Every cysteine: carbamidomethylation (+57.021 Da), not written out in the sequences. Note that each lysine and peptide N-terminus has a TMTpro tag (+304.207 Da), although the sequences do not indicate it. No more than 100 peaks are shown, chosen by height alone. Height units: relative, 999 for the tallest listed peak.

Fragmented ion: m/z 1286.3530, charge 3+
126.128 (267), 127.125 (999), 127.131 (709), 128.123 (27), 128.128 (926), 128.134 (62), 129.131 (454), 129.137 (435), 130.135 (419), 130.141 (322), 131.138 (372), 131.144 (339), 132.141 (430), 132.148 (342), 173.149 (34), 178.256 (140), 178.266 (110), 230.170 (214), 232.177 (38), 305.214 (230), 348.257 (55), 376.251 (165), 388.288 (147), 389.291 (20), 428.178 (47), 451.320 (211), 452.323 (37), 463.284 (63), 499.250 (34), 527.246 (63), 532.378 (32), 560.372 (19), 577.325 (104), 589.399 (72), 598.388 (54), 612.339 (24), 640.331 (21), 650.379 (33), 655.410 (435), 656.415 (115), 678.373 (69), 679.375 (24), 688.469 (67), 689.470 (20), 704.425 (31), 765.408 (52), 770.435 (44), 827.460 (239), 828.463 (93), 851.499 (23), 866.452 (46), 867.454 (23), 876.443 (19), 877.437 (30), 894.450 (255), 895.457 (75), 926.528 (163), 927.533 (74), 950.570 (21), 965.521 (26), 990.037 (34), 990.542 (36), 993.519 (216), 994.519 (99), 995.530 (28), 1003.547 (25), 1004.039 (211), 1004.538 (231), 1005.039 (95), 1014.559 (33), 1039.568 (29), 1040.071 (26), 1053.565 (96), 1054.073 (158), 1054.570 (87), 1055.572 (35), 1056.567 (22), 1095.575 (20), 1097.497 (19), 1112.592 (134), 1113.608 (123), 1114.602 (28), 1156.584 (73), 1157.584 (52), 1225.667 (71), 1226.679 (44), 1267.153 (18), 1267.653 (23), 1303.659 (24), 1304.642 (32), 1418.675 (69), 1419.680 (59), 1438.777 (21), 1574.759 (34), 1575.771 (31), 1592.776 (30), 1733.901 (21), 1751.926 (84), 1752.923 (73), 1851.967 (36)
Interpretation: ASNTSEVYFDGVKVPSENVLGEVGDGFK (99%)
Chemical formula: C154[13C]21H273N35[15N]6O55 | Matched intensity: 89% | Cleavages seen: 23 of 27 | Taxon: Mus musculus | Measured neutral mass: 3856.037 Da | Order not shown by the fragments: G11-V12, P15-E17, G21-E22
Labelled peaks: reporter 127.125; reporter 128.128; reporter 127.131; reporter 129.131; reporter 129.137; y(3) 655.410; reporter 132.141; reporter 130.135; reporter 131.138; reporter 132.148; reporter 131.144; reporter 130.141; reporter 126.128; b(6) 894.450; y(5) 827.460; b(13)²⁺ iso1 1004.538; cleaved tag 305.214; b(7) 993.519; y(1) 451.320; b(13)²⁺ 1004.039; b(1) 376.251; y(6) 926.528; b(14)²⁺ iso1 1054.073; y(8) 1112.592; y(3) iso1 656.415; b(3) 577.325; b(7) iso1 994.519; b(14)²⁺ 1053.565; b(13)²⁺ iso2 1005.039; y(5) iso1 828.463; b(14)²⁺ iso2 1054.570; y(14) 1751.926; b(6) iso1 895.457; y(6) iso1 927.533; y(14) iso1 1752.923; b(8) 1156.584; int GVK 589.399; y(9) 1225.667; b(4) 678.373; b(10) 1418.675; int GVKV 688.469; b(2) 463.284; int PSENV 527.246; reporter 128.134; b(10) iso1 1419.680; a(1) 348.257; y(2) 598.388; b(5) 765.408; b(8) iso1 1157.584; int PSEN 428.178; a(6) 866.452; y(9) iso1 1226.679; y(4) 770.435; y(1) iso1 452.323; b(12) 1574.759; a(4) 650.379; int VK 532.378; int DGVK 704.425; b(12) iso1 1575.771; b(7) iso2 995.530; reporter 128.123; a(7) 965.521; b(4) iso1 679.375; b(9) 1303.659; b(18)²⁺ iso1 1267.653; a(6) iso1 867.454; y(11) 1438.777; int PSENVL 640.331; y(14)-H2O 1733.901; y(8)-NH3 1095.575; int GVKV iso1 689.470; b(18)²⁺ 1267.153

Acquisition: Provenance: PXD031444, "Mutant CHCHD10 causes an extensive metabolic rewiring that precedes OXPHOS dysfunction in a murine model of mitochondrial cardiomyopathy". Sample organism: Mus musculus. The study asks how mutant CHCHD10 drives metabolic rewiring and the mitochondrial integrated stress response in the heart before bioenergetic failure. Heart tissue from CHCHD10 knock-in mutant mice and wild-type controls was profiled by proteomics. The sample: material: heart. Peptides were generated by digestion with trypsin. Instrument: Orbitrap Fusion Lumos (fragmentation by HCD).